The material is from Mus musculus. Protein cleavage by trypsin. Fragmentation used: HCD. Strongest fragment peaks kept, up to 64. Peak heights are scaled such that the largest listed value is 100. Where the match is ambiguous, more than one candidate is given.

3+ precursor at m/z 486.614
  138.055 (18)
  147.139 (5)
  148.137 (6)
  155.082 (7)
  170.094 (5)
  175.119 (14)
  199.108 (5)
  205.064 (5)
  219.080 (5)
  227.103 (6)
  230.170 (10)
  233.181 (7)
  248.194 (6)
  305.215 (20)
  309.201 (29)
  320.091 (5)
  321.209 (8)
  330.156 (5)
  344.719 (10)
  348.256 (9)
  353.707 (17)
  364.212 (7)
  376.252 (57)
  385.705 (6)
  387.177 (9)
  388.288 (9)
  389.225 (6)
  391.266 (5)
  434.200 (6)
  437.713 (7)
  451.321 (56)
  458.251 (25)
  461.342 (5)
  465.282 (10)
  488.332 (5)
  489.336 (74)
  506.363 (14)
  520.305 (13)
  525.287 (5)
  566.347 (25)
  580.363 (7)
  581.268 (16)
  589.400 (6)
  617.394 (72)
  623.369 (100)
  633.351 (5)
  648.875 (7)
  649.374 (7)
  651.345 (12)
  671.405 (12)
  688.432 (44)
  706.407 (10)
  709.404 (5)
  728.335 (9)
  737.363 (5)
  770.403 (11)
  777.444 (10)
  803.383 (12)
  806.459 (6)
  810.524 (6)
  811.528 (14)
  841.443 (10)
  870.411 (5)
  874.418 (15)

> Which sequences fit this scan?
(+304.21)-AIQAM(+15.99)GDK(+304.21)
Posterior probability: 0.99
Other possibilities: -

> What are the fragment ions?
623.369 y3
489.336 b2
617.394 b3
376.252 b1
451.321 y1
688.432 b4
566.347 y2
305.215 intact tag
353.707 y4-CH4SO^2+
671.405 b4-NH3
770.403 y4
706.407 y4-CH4SO
777.444 y5-CH4SO
465.282 parent-CH4SO^3+
841.443 y5
348.256 a1
385.705 y4^2+
589.400 a3
205.064 int M(+15.99)G
461.342 a2
219.080 int AM(+15.99)
320.091 int M(+15.99)GD

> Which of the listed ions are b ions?
b1, b2, b3 and b4.

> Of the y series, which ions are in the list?
y1, y2, y3, y4 and y5.